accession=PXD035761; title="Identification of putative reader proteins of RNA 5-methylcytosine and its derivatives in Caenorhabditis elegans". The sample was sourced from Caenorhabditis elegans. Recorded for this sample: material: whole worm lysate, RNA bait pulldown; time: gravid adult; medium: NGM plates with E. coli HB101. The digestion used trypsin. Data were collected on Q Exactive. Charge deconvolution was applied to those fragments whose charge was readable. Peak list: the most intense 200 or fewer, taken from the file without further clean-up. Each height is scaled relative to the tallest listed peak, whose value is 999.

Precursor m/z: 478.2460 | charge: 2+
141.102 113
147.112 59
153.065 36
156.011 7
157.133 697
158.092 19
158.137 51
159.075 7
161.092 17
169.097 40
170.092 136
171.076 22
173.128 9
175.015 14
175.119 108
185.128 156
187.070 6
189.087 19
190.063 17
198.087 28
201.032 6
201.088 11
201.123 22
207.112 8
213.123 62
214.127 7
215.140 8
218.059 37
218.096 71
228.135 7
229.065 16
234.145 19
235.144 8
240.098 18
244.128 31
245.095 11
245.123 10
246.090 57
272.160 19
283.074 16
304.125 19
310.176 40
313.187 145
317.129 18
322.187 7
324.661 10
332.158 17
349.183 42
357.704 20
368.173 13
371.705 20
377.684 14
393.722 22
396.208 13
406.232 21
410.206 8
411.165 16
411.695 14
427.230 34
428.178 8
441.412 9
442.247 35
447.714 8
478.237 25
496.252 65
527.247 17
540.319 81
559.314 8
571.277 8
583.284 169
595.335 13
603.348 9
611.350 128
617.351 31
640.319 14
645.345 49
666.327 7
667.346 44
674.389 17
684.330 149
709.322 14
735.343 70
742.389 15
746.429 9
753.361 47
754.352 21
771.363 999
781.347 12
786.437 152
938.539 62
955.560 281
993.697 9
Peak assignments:
- a2, 157.13
- y1-NH3, 158.09
- a2 isotope, 158.14
- internal-ST-CO, 161.09
- internal-ST-H2O, 171.08
- internal-IS-CO, 173.13
- y1, 175.12
- b2, 185.13
- internal-ST, 189.09
- internal-IS, 201.12
- y2-NH3, 245.12
- b3, 272.16
- y3-NH3, 332.16
- y3, 349.18
- y4, 496.25
- y5, 583.28
- y6-H2O, 666.33
- y6, 684.33
- y7, 771.36
Peptide call: AISTSFSSR
Confidence: 99%
Close rivals: none
PTMs: none | Chemical formula: C40H66N12O15 | Calculated mass: 954.4771 Da | Precursor mass error: +0.4 ppm | Share of listed intensity explained: 51% | Bonds covered: 6 of 8 | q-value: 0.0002 | From protein: DMAP1-binding domain-containing protein (dip-2, A0A061AD00) | Location: 1411-1419 | Organism: Caenorhabditis elegans